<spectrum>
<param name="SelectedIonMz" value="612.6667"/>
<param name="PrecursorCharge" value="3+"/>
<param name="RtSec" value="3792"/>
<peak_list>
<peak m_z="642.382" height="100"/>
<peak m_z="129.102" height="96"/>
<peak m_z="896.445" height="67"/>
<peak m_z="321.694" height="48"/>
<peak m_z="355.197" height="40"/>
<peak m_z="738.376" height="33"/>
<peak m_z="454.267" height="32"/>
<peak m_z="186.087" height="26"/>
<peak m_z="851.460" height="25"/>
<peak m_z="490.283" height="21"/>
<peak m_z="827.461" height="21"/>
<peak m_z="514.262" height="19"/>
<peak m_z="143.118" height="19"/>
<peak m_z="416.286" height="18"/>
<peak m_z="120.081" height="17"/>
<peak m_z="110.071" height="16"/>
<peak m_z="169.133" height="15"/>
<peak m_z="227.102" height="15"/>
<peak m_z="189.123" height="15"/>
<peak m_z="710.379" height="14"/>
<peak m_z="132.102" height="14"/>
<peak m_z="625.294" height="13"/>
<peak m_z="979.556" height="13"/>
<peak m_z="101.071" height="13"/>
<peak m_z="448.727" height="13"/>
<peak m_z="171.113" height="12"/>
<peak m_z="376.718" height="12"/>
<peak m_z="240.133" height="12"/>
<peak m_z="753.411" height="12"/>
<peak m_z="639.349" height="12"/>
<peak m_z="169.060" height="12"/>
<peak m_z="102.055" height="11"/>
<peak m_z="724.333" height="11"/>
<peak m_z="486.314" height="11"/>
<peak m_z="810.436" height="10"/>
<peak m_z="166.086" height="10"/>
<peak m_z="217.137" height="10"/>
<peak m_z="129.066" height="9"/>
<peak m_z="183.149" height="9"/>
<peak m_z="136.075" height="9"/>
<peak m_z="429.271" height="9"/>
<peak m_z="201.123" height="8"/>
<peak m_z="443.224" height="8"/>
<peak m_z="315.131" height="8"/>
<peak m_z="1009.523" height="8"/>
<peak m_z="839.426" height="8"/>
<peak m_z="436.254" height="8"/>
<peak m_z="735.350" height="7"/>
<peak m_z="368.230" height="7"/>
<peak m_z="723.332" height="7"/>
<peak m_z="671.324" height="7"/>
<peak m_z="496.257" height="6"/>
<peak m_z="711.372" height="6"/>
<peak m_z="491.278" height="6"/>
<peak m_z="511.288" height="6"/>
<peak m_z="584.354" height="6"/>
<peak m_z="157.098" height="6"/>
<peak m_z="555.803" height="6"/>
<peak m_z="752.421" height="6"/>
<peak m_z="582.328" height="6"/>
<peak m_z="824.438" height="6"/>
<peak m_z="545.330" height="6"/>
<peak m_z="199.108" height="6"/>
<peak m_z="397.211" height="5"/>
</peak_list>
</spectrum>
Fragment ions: imm Q at 101.071 | imm E at 102.055 | internal VG-CO at 129.102 | y1 at 132.102 | internal VG at 157.098 | b2-NH3 at 169.060 | y2-H2O at 171.113 | b2 at 186.087 | y2 at 189.123 | internal PE-CO at 199.108 | internal PE at 227.102 | b3 at 315.131 | y6 2+ at 321.694 | internal PEK at 355.197 | y7-H2O 2+ at 376.718 | internal APVE at 397.211 | y4 at 416.286 | b4 at 443.224 | b9 2+ at 448.727 | internal PEKV at 454.267 | y10-H2O 2+ at 490.283 | internal PEKVG at 511.288 | b5 at 514.262 | y5 at 545.330 | y6 at 642.382 | b7 at 710.379 | y7-H2O at 752.421 | y7-NH3 at 753.411 | y8-NH3 at 810.436 | b16 2+ at 824.438 | y8 at 827.461 | b8 at 839.426 | b9 at 896.445 | y10-H2O at 979.556 | b10 at 1009.523
First choice: ANEKAPVEGIGQPEKVGL (confidence 0.99)
Modified residues: none
Chemical formula: C80H134N22O27
Monoisotopic mass: 1834.9789 Da
Mass error: -0.3 ppm
Matched intensity: 69%
Cleavages seen: 13 of 17
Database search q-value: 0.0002
Organism: Homo sapiens
Order taken from the database: A1-N2, P6-V7, G11-Q12, K15-V16

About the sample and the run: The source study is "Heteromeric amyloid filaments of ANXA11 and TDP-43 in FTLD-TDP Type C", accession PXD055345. The specimen is from Homo sapiens. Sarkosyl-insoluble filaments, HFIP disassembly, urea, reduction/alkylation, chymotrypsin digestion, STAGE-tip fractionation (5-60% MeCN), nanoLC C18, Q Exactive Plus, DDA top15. Conditions of this sample: material: prefrontal cortex, sarkosyl-insoluble filament extract; clinical group: FTLD-TDP type C; extract: sarkosyl-insoluble, chymotrypsin digest; fraction: 2. Enzyme: chymotrypsin. Instrument: Q Exactive Plus; fragmentation: HCD.